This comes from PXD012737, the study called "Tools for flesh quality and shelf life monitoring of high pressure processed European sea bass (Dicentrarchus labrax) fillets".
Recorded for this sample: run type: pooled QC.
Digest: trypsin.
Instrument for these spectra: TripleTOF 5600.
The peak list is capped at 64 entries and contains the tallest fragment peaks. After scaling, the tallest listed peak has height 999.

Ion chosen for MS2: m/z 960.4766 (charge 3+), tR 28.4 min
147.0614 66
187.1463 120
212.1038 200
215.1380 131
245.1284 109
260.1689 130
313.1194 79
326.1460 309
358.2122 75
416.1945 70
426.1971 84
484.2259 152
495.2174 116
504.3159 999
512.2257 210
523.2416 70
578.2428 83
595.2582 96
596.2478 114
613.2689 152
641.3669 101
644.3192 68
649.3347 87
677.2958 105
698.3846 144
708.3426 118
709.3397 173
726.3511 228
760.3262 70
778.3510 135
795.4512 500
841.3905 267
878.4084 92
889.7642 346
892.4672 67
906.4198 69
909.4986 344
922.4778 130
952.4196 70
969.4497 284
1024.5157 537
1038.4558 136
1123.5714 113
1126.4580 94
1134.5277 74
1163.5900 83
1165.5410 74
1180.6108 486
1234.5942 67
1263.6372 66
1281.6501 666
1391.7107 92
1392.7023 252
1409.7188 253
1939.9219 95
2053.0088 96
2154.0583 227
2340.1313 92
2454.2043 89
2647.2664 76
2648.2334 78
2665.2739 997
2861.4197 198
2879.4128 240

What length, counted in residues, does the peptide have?
Length: 25 residues.

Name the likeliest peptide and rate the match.
LTPNNWTLDQC(+71.04)IQTGVDNPGHPFIK
ID confidence: 0.99

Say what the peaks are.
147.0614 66 unassigned
187.1463 120 a2
212.1038 200 internal-PN
215.1380 131 b2
245.1284 109 internal-PF
260.1689 130 unassigned
313.1194 79 unassigned
326.1460 309 internal-PNN
358.2122 75 internal-PFI
416.1945 70 internal-QC(+71.04)I
426.1971 84 internal-VDNP
484.2259 152 unassigned
495.2174 116 unassigned
504.3159 999 y4
512.2257 210 internal-PNNW
523.2416 70 b5-17
578.2428 83 unassigned
595.2582 96 unassigned
596.2478 114 unassigned
613.2689 152 internal-PNNWT
641.3669 101 y5
644.3192 68 unassigned
649.3347 87 unassigned
677.2958 105 unassigned
698.3846 144 y6
708.3426 118 b6-18
709.3397 173 b6-17
726.3511 228 b6
760.3262 70 unassigned
778.3510 135 unassigned
795.4512 500 y7
841.3905 267 unassigned
878.4084 92 unassigned
889.7642 346 unassigned
892.4672 67 y8-17
906.4198 69 unassigned
909.4986 344 y8
922.4778 130 b8-18
952.4196 70 unassigned
969.4497 284 unassigned
1024.5157 537 y9
1038.4558 136 unassigned
1123.5714 113 y10
1126.4580 94 unassigned
1134.5277 74 unassigned
1163.5900 83 y11-17
1165.5410 74 b10-18
1180.6108 486 y11
1234.5942 67 unassigned
1263.6372 66 y12-18
1281.6501 666 y12
1391.7107 92 y13-18
1392.7023 252 y13-17
1409.7188 253 y13
1939.9219 95 y17
2053.0088 96 y18
2154.0583 227 y19
2340.1313 92 y20
2454.2043 89 y21
2647.2664 76 y23-18
2648.2334 78 y23-17
2665.2739 997 y23
2861.4197 198 unassigned
2879.4128 240 prec

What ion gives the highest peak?
It is y4 at m/z 504.3159: the last 4 residues (PFIK), charge 1+.

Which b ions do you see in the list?
b2 and b6.

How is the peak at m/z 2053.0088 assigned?
The ion observed at m/z 2053.0088 is y18. It represents the last 18 residues (LDQCIQTGVDNPGHPFIK), charge 1+.

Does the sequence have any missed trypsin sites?
Missed sites: 0.